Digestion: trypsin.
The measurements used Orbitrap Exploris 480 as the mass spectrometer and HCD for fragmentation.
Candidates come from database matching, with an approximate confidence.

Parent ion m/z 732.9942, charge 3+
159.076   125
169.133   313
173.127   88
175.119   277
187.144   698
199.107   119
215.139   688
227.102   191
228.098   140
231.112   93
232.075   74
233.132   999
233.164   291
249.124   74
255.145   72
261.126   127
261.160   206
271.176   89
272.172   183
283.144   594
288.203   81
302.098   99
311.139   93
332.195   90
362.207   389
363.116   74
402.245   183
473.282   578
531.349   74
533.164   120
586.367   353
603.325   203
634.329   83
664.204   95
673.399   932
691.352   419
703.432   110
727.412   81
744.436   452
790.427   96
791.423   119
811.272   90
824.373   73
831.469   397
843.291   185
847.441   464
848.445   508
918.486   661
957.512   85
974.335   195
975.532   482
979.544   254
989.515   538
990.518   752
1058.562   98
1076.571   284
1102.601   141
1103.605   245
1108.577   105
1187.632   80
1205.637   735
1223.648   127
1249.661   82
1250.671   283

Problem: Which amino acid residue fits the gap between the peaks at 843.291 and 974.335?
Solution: It works out to 131.044, which fits methionine (M) (residue mass 131.040).

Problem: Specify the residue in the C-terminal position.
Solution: Arginine, symbol R.

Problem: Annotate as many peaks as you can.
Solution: 159.076 int TG, 175.119 y1, 231.112 int FT-18, 232.075 int C[+57.0215]A, 249.124 int FT, 271.176 y2-17, 283.144 a2, 288.203 y2, 302.098 int N[+0.9840]GE, 311.139 b2, 363.116 int C[+57.0215]AM, 402.245 y3, 473.282 y4, 586.367 y5, 673.399 y6, 727.412 y7-17, 744.436 y7, 831.469 y8, 843.291 b7, 957.512 y10-18, 974.335 b8, 1058.562 y11-18, 1076.571 y11, 1205.637 y12-18, 1223.648 y12

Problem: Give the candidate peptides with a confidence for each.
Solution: {"FYN[+0.9840]GEC[+57.0215]AMFTGSSASLANIR": "95%"}

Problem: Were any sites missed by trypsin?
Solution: No site was missed.

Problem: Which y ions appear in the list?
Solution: y1, y2, y3, y4, y5, y6, y7, y8, y11 and y12.

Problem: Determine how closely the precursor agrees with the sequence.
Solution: Using the theoretical m/z of 732.9945, one obtains an error of -0.4 ppm.